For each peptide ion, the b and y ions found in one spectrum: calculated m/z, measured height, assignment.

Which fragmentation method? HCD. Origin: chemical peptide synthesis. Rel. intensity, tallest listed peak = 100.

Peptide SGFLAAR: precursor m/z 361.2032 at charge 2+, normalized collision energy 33
145.061 4 b2
175.119 100 y1
246.156 5 y2
292.129 2 b3
317.193 12 y3
430.277 13 y4
577.346 3 y5
634.367 2 y6

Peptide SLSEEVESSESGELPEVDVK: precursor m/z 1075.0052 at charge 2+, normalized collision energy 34
147.113 33 y1
201.123 25 b2
246.181 20 y2
361.208 15 y3
417.198 15 b4
460.277 19 y4
686.372 100 y6
799.456 20 y7
985.520 14 y9
1072.552 23 y10

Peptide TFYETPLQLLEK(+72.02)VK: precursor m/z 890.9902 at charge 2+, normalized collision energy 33
147.113 9 y1
246.181 5 y2
249.123 60 b2
412.187 16 b3
446.297 17 y3
541.229 9 b4
570.355 8 y9^2+
575.340 19 y4
620.879 4 y10^2+
642.277 2 b5
688.424 19 y5
801.508 23 y6
929.567 16 y7
1042.651 10 y8
1139.703 100 y9
1240.751 30 y10
1369.794 18 y11
1532.857 15 y12

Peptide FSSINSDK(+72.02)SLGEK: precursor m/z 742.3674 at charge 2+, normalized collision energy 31
147.113 36 y1
235.108 38 b2
276.155 13 y2
322.140 19 b3
333.177 27 y3
446.261 5 y4
468.238 4 y8^2+
476.225 6 b8^2+
525.259 10 y9^2+
533.293 45 y5
576.283 19 b10^2+
733.409 29 y6
848.436 20 y7
935.468 47 y8
1049.511 100 y9
1162.595 12 y10
1249.627 24 y11
1336.659 7 y12

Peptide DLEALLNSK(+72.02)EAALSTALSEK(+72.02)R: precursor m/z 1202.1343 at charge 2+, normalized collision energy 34
175.119 28 y1
229.118 46 b2
358.161 56 b3
375.235 49 y2
429.198 100 b4
504.278 13 y3
542.282 52 b5
591.310 47 y4
655.366 7 b6
704.394 24 y5
775.431 19 y6
856.441 6 b8
876.479 33 y7
963.511 76 y8
1076.595 47 y9
1147.632 55 y10
1218.669 58 y11
1347.711 52 y12
1547.828 28 y13
1634.859 35 y14
1748.902 55 y15
1861.987 16 y16

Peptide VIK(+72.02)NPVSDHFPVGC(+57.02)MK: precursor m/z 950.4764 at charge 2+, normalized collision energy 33
147.113 23 y1
213.160 27 b2
278.153 21 y2
413.276 100 b3
527.319 22 b4
925.499 12 b8
1062.558 17 b9
1209.626 22 b10
1405.747 15 b12

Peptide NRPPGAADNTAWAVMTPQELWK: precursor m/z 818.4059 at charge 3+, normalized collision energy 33
147.113 36 y1
271.151 15 b2
297.161 5 b6^2+
333.192 16 y2
446.276 13 y3
497.739 33 b10^2+
533.257 21 b11^2+
575.319 10 y4
593.315 13 b6
626.297 27 b12^2+
661.815 41 b13^2+
664.353 13 b7
711.350 9 b14^2+
779.379 19 b8
800.430 76 y6
893.422 14 b9
901.478 35 y7
966.470 6 y17^2+
994.470 11 b10
1032.518 47 y8
1065.507 100 b11
1131.587 40 y9
1202.624 34 y10
1251.587 8 b12
1322.624 13 b13
1388.703 9 y11